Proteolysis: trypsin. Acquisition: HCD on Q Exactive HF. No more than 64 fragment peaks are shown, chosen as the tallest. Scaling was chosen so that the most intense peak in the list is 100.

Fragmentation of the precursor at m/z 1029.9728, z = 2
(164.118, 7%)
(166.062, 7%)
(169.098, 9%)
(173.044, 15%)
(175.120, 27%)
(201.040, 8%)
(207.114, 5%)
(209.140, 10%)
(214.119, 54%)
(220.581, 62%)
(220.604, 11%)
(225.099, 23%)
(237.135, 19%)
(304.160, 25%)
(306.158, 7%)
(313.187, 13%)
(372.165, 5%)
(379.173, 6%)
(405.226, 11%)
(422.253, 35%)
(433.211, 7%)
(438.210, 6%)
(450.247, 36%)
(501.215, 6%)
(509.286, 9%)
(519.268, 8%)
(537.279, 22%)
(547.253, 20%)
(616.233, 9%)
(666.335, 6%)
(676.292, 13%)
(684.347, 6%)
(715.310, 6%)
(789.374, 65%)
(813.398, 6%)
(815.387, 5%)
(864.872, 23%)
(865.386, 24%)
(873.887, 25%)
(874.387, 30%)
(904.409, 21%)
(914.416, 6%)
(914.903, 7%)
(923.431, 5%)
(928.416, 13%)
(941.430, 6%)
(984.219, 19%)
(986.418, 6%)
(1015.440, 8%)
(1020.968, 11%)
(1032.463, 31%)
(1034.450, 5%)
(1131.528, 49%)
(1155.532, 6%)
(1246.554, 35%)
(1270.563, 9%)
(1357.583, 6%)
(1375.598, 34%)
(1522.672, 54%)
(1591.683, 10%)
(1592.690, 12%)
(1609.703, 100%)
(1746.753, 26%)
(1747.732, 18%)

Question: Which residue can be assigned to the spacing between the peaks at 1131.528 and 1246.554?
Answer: The separation is 115.026, consistent with aspartate (D) at residue mass 115.027.

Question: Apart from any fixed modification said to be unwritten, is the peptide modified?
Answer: No, none to report.

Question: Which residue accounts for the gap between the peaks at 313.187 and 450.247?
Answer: They sit 137.060 apart, and that matches histidine (H) (residue mass 137.059).

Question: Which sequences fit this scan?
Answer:
1) VNVHSFEDVQDLENEER 99%

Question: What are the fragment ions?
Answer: 1609.703 = y13, 789.374 = y6, 214.119 = b2, 1522.672 = y12, 1131.528 = y9, 450.247 = b4, 1246.554 = y10, 422.253 = a4, 1375.598 = y11, 1032.463 = y8, 874.387 = y14^2 iso1, 175.120 = y1, 1746.753 = y14, 873.887 = y14^2, 304.160 = y2, 864.872 = y14-H2O^2, 225.099 = HS internal, 537.279 = b5, 904.409 = y7, 547.253 = y4, 237.135 = VH internal, 313.187 = b3, 676.292 = y5, 928.416 = b8, 1592.690 = y13-NH3, 1020.968 = precursor-H2O^2, 1591.683 = y13-H2O, 209.140 = VH-CO internal, 1270.563 = b11, 509.286 = a5, 1015.440 = y8-NH3, 519.268 = b5-H2O, 914.903 = y15-NH3^2, 433.211 = y3, 666.335 = b6-H2O, 813.398 = b7, 914.416 = y15-H2O^2, 438.210 = NVHS internal, 1357.583 = y11-H2O, 684.347 = b6, 1155.532 = b10, 372.165 = HSF internal, 923.431 = y15^2

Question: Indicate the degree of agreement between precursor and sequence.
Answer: Referenced to the computed m/z of 1029.9718, the error is +1.0 ppm.

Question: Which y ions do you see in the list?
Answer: y1, y2, y3, y4, y5, y6, y7, y8, y9, y10, y11, y12, y13, y14 and y15.